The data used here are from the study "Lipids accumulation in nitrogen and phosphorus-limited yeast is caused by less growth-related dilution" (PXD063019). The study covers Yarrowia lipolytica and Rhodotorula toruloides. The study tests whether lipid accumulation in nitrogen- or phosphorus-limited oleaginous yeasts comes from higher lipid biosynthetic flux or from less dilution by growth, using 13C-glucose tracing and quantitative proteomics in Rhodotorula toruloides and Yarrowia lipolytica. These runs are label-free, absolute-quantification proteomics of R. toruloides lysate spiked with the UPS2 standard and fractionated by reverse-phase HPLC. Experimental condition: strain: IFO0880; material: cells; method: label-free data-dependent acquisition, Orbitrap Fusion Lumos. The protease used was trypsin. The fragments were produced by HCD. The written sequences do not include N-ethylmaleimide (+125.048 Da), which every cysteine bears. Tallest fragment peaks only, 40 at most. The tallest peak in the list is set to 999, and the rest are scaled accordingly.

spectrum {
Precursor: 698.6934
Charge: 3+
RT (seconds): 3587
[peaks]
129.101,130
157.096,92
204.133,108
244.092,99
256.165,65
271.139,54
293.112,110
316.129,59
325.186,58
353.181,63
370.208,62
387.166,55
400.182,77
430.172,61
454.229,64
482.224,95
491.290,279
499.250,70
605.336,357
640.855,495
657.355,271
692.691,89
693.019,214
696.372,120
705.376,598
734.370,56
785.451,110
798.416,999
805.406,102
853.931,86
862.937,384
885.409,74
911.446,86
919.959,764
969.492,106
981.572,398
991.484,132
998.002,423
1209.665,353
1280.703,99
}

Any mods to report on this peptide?
Nope.

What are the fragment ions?
- y2 +GK, 204.13
- y6, 657.36
- y7 +K, 785.45
- y9 +PV, 981.57
- y9^2, 491.29
- y11 +PM, 1209.67
- y11^2, 605.34
- y12 +A, 1280.70
- y12^2, 640.86
- y13^2 +E, 705.38
- y14^2 +W, 798.42
- y15^2 +E, 862.94
- y16^2 +N, 919.96
- y17^2 +V, 969.49
- y18^2 +G, 998.00
- b2 +VG, 157.10
- b3 +V, 256.17
- b4 +N, 370.21
- b5 +E, 499.25
- b8 +WEA, 885.41
- y13-H2O^2, 696.37
- y15-H2O^2, 853.93
- y16-NH3^2, 911.45
- b4-NH3, 353.18
- b5-NH3, 482.22
- a2, 129.10
- precursor-H2O^3, 692.69
- precursor-NH3^3, 693.02
- internal NE, 244.09
- internal GVN, 271.14
- internal EW, 316.13
- internal WEA, 387.17
- internal GVNE, 400.18
- internal NEW, 430.17
- internal PEQV, 454.23

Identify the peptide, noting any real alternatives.
VGVNEWEAPMPVKPEQVGK
Estimated confidence: almost certain, 99%

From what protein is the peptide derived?
FGENESH: predicted gene_10.30 protein (FGENESH: predicted gene_10.30, A0A0K3CKX2, Rhodotorula toruloides), residues 259 to 277; number of other genes with the same peptide: 1.

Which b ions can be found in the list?
b2, b3, b4, b5 and b8.

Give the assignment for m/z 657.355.
The m/z 657.355 peak is y6, meaning the last 6 residues (PEQVGK), charge 1+.

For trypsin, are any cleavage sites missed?
It has none.